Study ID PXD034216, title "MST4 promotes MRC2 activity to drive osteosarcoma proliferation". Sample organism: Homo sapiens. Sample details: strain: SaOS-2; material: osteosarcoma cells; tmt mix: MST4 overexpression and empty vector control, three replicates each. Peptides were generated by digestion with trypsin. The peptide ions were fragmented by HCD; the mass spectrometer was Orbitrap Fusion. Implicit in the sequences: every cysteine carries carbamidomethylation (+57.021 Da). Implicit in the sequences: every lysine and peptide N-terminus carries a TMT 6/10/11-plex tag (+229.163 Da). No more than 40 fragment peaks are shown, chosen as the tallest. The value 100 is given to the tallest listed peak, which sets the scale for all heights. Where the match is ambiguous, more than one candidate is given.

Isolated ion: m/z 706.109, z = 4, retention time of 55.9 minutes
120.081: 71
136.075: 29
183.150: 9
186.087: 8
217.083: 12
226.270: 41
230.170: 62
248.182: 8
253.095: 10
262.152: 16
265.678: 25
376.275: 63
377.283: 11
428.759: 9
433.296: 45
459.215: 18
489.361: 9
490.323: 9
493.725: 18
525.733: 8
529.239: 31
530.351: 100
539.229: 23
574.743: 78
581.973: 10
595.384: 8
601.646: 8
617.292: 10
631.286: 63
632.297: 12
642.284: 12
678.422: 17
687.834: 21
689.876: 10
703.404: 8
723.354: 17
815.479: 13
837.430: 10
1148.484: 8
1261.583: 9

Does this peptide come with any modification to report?
Negative.

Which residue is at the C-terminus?
Lysine [K].

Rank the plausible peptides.
CHDFQCALLANLFASEGQPGK
Estimated probability: 99%
Lower-ranked matches: none

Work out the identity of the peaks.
{"imm F": 120.08, "internal AN": 186.09, "internal SE": 217.08, "intact tag": 230.17, "internal HD": 253.10, "y3++": 265.68, "y1+": 376.28, "y2+": 433.30, "b5++": 459.22, "y3+": 530.35, "b6++": 539.23, "b7++": 574.74, "b8++": 631.29, "b3+": 642.28, "b9++": 687.83, "b10++": 723.35, "b7+": 1148.48, "b8+": 1261.58}